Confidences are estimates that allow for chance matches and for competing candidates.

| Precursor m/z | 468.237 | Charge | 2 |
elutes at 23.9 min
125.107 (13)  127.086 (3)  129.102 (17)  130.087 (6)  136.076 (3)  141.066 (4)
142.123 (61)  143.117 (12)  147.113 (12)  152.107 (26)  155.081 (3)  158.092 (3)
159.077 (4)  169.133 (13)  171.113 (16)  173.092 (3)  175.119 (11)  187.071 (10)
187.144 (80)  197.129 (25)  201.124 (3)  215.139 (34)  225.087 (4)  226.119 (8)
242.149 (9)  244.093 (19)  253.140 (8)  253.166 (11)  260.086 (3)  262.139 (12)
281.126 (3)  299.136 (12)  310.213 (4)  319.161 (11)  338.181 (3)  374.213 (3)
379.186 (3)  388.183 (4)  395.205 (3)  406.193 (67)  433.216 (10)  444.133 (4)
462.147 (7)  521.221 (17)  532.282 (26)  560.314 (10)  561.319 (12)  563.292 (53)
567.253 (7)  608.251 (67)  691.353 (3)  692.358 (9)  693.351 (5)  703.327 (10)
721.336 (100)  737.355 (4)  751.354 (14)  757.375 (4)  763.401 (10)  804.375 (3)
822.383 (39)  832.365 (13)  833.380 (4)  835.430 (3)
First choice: LTLSDSGDK [99%]
Formula: C38H66N10O17 | Intensity explained: 52% | Backbone bonds with an ion: 8 of 8 | Observed mass: 934.459 Da | Residues the ladder does not order: none
Peak identities:
129.102 → y1-H2O
130.087 → y1-NH3
147.113 → y1
187.144 → a2
197.129 → b2-H2O
201.124 → int. LS
215.139 → b2
260.086 → int. DSG
262.139 → y2
310.213 → b3-H2O
319.161 → y3
388.183 → y4-H2O
406.193 → y4
521.221 → y5
608.251 → y6
703.327 → y7-H2O
721.336 → y7
804.375 → y8-H2O
822.383 → y8

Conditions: The sample was obtained from Homo sapiens. Fragmentation was done with HCD.